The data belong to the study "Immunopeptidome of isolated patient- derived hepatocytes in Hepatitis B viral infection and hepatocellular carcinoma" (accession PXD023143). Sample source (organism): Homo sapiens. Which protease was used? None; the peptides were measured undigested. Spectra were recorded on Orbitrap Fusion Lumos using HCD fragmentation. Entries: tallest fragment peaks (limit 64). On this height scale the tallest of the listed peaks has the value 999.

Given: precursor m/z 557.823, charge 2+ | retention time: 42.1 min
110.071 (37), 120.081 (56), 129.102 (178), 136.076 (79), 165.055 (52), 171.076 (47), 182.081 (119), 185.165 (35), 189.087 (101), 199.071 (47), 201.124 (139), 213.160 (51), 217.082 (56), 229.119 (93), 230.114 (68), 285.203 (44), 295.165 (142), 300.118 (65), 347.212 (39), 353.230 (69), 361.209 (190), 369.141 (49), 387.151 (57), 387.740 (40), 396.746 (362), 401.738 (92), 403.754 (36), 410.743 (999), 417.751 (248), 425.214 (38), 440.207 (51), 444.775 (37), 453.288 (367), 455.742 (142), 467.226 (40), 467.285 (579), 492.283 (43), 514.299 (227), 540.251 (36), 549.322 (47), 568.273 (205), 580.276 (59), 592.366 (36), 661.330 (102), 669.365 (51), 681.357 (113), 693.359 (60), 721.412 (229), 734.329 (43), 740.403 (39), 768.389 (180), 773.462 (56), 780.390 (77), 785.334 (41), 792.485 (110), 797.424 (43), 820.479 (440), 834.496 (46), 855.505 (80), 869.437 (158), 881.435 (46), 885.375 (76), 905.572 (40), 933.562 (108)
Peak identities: 182.081: y1 +Y | 295.165: y2 +I | 285.203: b2 +RK | 592.366: b5 +HGL | 721.412: b6 +E | 361.209: b6(2+) | 820.479: b7 +V | 410.743: b7(2+) | 933.562: b8 +I | 467.285: b8(2+) | 401.738: b7-18(2+) | 792.485: a7 | 905.572: a8 | 185.165: int(VI-28) | 201.124: int(EV-28) | 213.160: int(VI) | 229.119: int(EV) | 110.071: imm(H) | 136.076: imm(Y)
Call: RKHGLEVIY - 0.99
Modifications: none | Chemical formula: C51H83N15O13 | Calculated mass: 1113.6295 Da | Explained intensity: 47% | Bonds covered: 5 of 8 | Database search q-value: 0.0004 | Protein: Heat shock protein HSP 90-alpha (HSP90AA1, P07900)